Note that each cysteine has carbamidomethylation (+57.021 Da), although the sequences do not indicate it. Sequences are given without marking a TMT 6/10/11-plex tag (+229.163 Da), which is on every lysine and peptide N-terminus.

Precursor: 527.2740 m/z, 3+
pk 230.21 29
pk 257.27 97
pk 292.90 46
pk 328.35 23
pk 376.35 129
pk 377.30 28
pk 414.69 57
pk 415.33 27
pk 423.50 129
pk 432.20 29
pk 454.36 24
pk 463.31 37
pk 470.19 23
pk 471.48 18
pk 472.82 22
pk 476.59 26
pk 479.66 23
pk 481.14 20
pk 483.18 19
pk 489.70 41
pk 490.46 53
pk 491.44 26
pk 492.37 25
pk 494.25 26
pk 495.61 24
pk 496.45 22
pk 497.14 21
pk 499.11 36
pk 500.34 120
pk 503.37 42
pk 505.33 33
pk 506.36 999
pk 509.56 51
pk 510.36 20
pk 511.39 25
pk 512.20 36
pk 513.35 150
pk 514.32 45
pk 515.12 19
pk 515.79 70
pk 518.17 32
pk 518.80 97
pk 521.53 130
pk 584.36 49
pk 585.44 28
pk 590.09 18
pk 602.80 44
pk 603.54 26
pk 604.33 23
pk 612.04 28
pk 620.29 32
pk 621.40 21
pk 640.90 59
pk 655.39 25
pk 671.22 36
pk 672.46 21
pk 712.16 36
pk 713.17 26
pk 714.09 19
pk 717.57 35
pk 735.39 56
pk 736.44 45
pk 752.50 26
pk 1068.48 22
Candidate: GWM[Oxidation]DW[Trp->Kynurenin]AAHK
Conf.: 90%
Alternatives: none
PTMs: oxidation on M3 and oxidation to kynurenine on W5 | Theoretical neutral mass: 1578.8019 Da | Precursor error: -1.1 ppm | Share of listed intensity explained: 26% | Backbone bonds with an ion: 6 of 8 | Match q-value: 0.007
Peak identities: 376.35: y1; 513.35: y2; 257.27: y2^2+; 584.36: y3; 655.39: y4; 328.35: y4^2+; 423.50: y5^2+; 620.29: b3; 735.39: b4; 602.80: b8^2+; 521.53: precursor-18^3+; 377.30: y1 M+1; 514.32: y2 M+1

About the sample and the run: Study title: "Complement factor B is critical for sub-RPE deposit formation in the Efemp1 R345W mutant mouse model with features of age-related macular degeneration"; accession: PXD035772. The sample under study is from Mus musculus. Protease: trypsin. Instrument: Orbitrap Fusion Lumos, CID. Fragment tolerance: 0.5 m/z.